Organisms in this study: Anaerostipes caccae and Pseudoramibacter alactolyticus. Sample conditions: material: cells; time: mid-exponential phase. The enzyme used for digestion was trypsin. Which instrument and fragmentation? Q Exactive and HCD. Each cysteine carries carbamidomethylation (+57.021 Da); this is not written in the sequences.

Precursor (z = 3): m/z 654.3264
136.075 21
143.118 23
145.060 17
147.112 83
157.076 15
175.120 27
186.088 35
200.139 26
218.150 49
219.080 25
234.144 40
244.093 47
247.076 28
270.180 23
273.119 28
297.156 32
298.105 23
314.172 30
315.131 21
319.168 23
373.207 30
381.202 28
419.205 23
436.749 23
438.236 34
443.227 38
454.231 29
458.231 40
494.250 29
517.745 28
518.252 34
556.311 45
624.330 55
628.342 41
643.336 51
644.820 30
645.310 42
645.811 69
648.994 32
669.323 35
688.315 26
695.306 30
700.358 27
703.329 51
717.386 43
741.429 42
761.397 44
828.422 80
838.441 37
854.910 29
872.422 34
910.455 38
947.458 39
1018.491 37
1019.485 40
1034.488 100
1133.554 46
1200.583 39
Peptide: unassigned